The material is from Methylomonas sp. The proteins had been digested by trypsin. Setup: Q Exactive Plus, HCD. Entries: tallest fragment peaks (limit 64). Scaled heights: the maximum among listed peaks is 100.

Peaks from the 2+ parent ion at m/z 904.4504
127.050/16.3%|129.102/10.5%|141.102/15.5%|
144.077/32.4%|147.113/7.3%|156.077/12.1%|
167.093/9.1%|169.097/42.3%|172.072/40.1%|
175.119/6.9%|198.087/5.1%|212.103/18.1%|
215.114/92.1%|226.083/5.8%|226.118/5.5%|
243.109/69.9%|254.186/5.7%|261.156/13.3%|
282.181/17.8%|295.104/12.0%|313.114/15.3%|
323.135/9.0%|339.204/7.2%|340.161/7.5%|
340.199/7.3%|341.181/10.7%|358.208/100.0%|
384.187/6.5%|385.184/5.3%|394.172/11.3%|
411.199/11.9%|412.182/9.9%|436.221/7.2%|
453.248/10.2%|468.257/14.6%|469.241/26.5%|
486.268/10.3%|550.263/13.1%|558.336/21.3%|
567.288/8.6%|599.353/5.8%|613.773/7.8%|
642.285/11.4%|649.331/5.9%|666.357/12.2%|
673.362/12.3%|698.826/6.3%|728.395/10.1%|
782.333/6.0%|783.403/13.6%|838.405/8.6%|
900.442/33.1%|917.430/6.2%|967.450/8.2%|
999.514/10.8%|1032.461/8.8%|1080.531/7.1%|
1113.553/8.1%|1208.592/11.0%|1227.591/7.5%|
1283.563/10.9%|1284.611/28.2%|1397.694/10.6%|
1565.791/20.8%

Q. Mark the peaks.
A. 147.113 -> y1 | 261.156 -> y2 | 358.208 -> y3 | 486.268 -> y4 | 599.353 -> y5 | 728.395 -> y6 | 900.442 -> y8 | 999.514 -> y9 | 1113.553 -> y10 | 1227.591 -> y11 | 1284.611 -> y12 | 1397.694 -> y13 | 1565.791 -> y15 | 783.403 -> y15++ | 172.072 -> b1 | 243.109 -> b2 | 340.161 -> b3 | 411.199 -> b4 | 129.102 -> y1-H2O | 340.199 -> y3-H2O | 341.181 -> y3-NH3 | 468.257 -> y4-H2O | 469.241 -> y4-NH3 | 226.083 -> b2-NH3 | 323.135 -> b3-NH3 | 394.172 -> b4-NH3 | 144.077 -> a1 | 215.114 -> a2 | 141.102 -> AP-CO internal | 169.097 -> AP internal | 212.103 -> PN internal | 226.118 -> QP internal | 282.181 -> PAL internal | 339.204 -> IQP internal | 385.184 -> GNNV internal | 453.248 -> IQPN internal | 567.288 -> PALGNN internal

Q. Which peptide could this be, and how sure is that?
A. [+57.0215]-NAPALGNNVGDEIQPNK
Assignment confidence: 85%

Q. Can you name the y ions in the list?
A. y1, y2, y3, y4, y5, y6, y8, y9, y10, y11, y12, y13 and y15.

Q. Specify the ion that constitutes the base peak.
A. The signal at m/z 358.208 is annotated y3: the last 3 residues (PNK), charge 1+.